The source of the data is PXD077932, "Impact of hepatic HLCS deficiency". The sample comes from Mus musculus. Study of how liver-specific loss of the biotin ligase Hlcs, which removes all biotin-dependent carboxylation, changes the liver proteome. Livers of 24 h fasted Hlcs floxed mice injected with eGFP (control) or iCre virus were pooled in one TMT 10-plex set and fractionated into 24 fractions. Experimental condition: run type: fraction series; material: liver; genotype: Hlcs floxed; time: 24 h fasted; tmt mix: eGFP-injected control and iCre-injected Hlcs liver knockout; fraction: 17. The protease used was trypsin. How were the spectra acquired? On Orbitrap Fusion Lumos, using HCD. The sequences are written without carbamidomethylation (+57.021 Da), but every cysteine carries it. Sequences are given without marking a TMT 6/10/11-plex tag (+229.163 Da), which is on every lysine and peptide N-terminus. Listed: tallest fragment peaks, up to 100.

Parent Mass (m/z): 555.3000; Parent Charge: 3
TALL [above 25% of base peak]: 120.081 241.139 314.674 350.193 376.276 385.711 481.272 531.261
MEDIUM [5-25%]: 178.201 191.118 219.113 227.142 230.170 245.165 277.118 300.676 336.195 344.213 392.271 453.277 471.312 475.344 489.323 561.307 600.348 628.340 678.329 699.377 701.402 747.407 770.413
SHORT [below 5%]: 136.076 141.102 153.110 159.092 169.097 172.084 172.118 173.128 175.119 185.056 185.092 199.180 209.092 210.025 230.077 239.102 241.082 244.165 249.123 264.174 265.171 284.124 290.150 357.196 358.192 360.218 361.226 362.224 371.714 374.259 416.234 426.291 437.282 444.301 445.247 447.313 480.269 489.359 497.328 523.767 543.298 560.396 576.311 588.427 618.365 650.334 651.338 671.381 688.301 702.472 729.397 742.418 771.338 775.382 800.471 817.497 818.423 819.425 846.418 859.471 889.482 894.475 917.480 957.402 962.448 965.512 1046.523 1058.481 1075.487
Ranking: {"GGHFAAFEEP[+15.9949]K": 0.90}
Mods: oxidation on P10
Elemental formula: C71[13C]8H116N16[15N]2O21
Precursor mass error: +0.6 ppm
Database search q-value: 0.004
Source protein: Epoxide hydrolase 1 (Ephx1, Q9D379)
Organism: Mus musculus
Interpreted peaks: 120.081 Imm-F, 191.118 FA-CO internal, 219.113 FA internal, 230.170 whole tag, 241.139 b3²⁺, 245.165 y2²⁺, 249.123 FE-CO internal, 277.118 FE internal, 290.150 FAA internal, 314.674 b4²⁺, 344.213 b2, 350.193 b5²⁺, 376.276 y1, 385.711 b6²⁺, 453.277 a3, 471.312 y2-H2O, 481.272 b3, 489.323 y2, 523.767 b8²⁺, 600.348 a4, 618.365 y3, 628.340 b4, 671.381 a5, 699.377 b5, 729.397 y4-H2O, 742.418 a6, 747.407 y4, 770.413 b6, 889.482 a7, 894.475 y5, 917.480 b7, 965.512 y6, 1046.523 b8